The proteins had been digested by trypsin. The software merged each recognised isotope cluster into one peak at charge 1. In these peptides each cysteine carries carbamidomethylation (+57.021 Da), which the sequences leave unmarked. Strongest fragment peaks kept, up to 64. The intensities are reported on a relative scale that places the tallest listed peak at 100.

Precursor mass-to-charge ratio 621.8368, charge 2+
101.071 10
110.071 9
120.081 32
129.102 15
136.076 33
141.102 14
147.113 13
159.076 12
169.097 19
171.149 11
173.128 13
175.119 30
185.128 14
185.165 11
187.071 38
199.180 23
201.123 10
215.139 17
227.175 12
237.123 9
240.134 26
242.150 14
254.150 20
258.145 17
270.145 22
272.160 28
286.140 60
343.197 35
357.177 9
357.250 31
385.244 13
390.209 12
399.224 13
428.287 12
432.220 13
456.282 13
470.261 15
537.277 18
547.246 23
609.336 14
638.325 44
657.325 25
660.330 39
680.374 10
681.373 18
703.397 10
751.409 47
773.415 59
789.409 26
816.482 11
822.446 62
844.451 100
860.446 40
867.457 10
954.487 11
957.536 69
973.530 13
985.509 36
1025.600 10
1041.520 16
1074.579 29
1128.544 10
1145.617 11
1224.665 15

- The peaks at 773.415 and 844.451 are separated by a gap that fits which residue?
  gap=71.036; residue=alanine (A); residue mass=71.037

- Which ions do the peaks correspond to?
  - imm. Q, 101.071
- a2, 159.076
- y1, 175.119
- b2, 187.071
- a3, 258.145
- b3, 286.140
- int(IDQ), 357.177
- b4, 399.224
- y3, 432.220
- b5, 470.261
- y4, 547.246
- y5, 660.330
- y6, 773.415
- y7, 844.451
- y8, 957.536

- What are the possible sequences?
  DAVIALIDQER - very strong

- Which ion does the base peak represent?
  The signal at m/z 844.451 corresponds to y7, namely the last 7 residues (ALIDQER), charge 1+.

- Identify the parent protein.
  Cullin-1 (LOC104210562, A0A1U7UUB1, Nicotiana sylvestris), residues 152 to 162 (shared; other genes: 1).

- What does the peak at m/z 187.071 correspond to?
  The peak at m/z 187.071 is b2: the first 2 residues (DA), charge 1+.

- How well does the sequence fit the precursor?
  The deviation from the calculated m/z of 621.8381 is -2.0 ppm.